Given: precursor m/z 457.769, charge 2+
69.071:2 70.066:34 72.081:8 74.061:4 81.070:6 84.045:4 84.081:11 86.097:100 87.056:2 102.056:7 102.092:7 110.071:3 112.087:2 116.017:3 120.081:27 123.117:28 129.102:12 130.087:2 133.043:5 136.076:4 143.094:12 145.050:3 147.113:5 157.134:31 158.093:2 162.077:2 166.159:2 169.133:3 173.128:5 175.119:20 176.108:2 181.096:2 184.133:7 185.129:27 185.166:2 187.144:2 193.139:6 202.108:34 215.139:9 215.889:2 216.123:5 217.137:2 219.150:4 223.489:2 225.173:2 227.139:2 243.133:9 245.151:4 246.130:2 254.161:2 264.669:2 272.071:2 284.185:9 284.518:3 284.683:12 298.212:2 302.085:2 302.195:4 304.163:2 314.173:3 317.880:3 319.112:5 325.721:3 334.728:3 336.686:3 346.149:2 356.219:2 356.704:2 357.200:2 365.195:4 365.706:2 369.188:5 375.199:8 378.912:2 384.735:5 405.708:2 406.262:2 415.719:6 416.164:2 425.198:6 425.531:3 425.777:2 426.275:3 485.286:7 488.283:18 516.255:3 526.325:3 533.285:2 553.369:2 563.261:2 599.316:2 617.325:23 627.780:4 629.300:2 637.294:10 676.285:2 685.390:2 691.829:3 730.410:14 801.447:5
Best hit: LAIELAER
Assignment confidence: high
Modified residues: none
Molecular formula: C40H71N11O13
Theoretical neutral mass: 913.5233 Da
Explained intensity: 40%
Backbone bonds with an ion: 7 of 7
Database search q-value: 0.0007
Measured neutral mass: 913.523 Da
Residues the ladder does not order: none
Fragment annotation: 84.05 [E-H2O immonium], 86.10 [L/I immonium], 102.06 [E immonium], 112.09 [R-NH3 immonium], 157.13 [a2+], 158.09 [y1-NH3+], 175.12 [y1+], 185.13 [b2+], 298.21 [b3+], 304.16 [y2+], 314.17 [int AIE], 356.22 [int IEL], 356.70 [y6-H2O++], 365.71 [y6++], 375.20 [y3+], 488.28 [y4+], 599.32 [y5-H2O+], 617.33 [y5+], 730.41 [y6+], 801.45 [y7+]

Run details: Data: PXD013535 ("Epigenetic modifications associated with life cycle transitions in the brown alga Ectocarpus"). This one is from Ectocarpus siliculosus. Conditions of this sample: strain: Ec32; material: histones from isolated nuclei; extract: acid-extracted histones, SDS-PAGE gel band, protease digest. Peptides were produced with trypsin as the protease. Fragment spectra were generated by HCD and measured on Q Exactive HF-X.